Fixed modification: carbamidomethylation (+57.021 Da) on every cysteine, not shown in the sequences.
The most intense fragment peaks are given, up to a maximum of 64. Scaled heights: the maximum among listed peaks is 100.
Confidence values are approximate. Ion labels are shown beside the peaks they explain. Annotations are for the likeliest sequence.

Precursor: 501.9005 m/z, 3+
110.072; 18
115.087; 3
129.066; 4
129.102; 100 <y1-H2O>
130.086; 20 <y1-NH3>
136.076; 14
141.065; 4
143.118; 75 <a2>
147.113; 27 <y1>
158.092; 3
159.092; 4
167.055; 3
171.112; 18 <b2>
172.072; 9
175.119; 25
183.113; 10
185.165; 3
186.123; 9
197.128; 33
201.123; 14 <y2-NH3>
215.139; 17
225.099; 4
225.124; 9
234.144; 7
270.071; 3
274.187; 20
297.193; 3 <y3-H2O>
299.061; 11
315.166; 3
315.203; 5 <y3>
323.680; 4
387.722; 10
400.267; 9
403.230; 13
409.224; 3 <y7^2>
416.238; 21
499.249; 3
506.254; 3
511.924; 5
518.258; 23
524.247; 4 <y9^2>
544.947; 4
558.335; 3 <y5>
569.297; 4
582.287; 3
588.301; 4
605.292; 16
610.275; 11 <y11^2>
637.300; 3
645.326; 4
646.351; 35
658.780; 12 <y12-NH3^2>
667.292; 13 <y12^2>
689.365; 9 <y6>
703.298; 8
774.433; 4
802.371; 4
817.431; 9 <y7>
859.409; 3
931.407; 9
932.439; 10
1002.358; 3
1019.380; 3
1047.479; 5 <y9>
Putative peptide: AVNGDDDQMRSPAK (99%)
Elemental formula: C59H98N20O24S
Calculated monoisotopic mass: 1502.6784 Da
Precursor mass error: +0.9 ppm
Explained intensity: 44%
Backbone bonds with an ion: 8 of 13
Residues the ladder does not order: A1-V2, G4-D5, R10-S11, P12-A13

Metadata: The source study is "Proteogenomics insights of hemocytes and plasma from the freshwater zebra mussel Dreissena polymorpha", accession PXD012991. Sample organism: Dreissena polymorpha. Protease for the digest: trypsin. Acquisition was done on Q Exactive.